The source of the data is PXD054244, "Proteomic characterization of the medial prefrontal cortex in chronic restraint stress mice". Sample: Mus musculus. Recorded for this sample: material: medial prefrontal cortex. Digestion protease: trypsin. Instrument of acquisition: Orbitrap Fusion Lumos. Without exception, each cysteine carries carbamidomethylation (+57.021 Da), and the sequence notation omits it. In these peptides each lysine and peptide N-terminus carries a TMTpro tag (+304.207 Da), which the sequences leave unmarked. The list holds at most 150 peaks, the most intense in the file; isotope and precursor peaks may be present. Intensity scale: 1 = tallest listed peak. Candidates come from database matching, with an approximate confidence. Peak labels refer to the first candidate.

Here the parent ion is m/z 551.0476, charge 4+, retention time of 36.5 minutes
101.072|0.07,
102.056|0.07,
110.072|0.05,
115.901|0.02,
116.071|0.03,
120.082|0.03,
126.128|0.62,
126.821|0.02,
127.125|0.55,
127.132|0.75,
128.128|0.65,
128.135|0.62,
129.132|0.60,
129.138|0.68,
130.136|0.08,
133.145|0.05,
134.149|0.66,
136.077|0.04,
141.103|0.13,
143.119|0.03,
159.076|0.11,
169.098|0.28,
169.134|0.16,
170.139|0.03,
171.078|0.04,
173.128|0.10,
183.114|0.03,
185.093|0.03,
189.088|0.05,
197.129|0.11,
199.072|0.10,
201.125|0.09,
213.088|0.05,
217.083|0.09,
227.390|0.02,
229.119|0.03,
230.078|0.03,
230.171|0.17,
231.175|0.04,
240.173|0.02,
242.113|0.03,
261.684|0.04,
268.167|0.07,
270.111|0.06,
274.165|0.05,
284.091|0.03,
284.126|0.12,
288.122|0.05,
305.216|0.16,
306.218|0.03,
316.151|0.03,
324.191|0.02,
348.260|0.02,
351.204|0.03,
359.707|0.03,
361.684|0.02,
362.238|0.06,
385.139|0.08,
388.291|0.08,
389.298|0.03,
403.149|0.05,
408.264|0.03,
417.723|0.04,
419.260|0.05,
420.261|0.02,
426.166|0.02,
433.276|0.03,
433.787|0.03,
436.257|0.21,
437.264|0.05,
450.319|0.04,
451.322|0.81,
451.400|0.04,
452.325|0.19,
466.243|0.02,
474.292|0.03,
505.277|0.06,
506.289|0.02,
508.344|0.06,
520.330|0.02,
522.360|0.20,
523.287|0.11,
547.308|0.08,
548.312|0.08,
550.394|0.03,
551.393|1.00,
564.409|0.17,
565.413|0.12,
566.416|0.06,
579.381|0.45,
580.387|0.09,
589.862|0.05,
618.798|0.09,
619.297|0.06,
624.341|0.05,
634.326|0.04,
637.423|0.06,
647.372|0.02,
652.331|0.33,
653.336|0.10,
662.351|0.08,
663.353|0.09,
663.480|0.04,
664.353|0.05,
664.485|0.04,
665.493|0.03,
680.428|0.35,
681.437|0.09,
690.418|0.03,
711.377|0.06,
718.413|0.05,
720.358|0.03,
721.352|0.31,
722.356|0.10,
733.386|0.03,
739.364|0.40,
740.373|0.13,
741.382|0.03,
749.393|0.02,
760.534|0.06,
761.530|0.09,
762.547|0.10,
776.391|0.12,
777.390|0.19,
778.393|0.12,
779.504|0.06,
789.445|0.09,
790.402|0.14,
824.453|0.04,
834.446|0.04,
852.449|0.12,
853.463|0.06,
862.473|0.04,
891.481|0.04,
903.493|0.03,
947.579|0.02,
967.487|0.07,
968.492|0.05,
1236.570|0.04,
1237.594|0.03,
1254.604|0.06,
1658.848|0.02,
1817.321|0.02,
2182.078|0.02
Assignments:
ion	m/z
y1 +K	451.322
y2 +A	522.360
y2 2+	261.684
y3 +G	579.381
y4 +T	680.428
y5 +V	779.504
y7 +PA	947.579
y7 2+	474.292
b1 +M	436.257
b2 +S	523.287
b3 +E	652.331
b4 +S	739.364
b5 +L	852.449
b6 +D	967.487
b9 +TAD	1254.604
b2-H2O	505.277
b3-H2O	634.326
b4-H2O	721.352
b5-H2O	834.446
b9-H2O	1236.570
a1	408.264
a3	624.341
a5	824.453
int PA-CO	141.103
int TG	159.076
int PA	169.098
int SL-CO	173.128
int SL-H2O	183.114
int DP-CO	185.093
int SE-CO	189.088
int SE-H2O	199.072
int SL	201.125
int DP	213.088
int SE	217.083
int LD	229.119
int PAV	268.167
int DTA-H2O	270.111
int ADP	284.126
int DTA	288.122
int SLD	316.151
int DTAD	403.149
Imm-E	102.056
tag ion	305.216
tag reporter	126.128
tag reporter	127.125
tag reporter	127.132
tag reporter	128.128
tag reporter	128.135
tag reporter	129.132
tag reporter	129.138
tag reporter	130.136
tag reporter	133.145
tag reporter	134.149
tag ion M+1	306.218
b1 M+1	437.264
y1 M+1	452.325
y3 M+1	580.387
b3 M+1	653.336
y4 M+1	681.437
b4-H2O M+1	722.356
b4 M+1	740.373
b4 M+2	741.382
b6 M+1	968.492
Peptide candidates:
* MSESLDTADPAVTGAK, very strong, 99%
Mods: only the fixed ones | Elemental formula: C81[13C]14H159N19[15N]4O33S | Theoretical neutral mass: 2200.1542 Da | Error: +3.2 ppm | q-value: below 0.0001 | Protein's organism: Mus musculus | Measured neutral mass: 2200.161 Da | Order not fixed by the main ion series: T7-D9, P10-A11